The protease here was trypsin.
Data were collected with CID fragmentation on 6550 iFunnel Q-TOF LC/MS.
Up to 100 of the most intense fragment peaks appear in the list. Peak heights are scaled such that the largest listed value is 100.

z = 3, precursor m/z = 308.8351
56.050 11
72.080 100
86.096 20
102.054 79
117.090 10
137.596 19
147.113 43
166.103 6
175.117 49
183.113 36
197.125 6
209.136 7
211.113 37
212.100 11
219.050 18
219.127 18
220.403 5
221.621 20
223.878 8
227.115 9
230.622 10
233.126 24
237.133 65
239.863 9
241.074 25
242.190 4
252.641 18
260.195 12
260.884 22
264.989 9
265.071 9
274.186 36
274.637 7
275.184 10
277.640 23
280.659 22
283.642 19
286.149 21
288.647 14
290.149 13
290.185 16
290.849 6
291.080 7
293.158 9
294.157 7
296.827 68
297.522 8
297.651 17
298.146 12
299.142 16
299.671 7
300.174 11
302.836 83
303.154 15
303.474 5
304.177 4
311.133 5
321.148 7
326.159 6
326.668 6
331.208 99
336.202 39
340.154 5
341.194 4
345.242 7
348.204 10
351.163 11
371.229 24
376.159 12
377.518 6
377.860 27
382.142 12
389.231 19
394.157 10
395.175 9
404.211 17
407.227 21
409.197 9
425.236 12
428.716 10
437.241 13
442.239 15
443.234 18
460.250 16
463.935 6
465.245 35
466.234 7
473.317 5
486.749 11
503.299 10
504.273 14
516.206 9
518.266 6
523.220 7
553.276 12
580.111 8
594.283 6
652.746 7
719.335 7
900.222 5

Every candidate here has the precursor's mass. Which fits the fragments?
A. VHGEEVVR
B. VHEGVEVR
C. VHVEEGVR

Best fit: C
The b and y ion matches total 7 for A, 6 for B and 12 for C.

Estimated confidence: 98%
Identified fragments: 72.080 = V immonium, 102.054 = E immonium, 137.596 = y2^2+, 175.117 = y1, 209.136 = a2, 219.127 = b2-H2O, 221.621 = y4-H2O^2+, 233.126 = b4^2+, 237.133 = b2, 274.186 = y2, 286.149 = y5-H2O^2+, 288.647 = b5-H2O^2+, 297.651 = b5^2+, 302.836 = parent-H2O^3+, 303.154 = parent-NH3^3+, 326.159 = b6^2+, 331.208 = y3, 336.202 = b3, 404.211 = y7-H2O^2+, 442.239 = y4-H2O, 460.250 = y4, 465.245 = b4, 594.283 = b5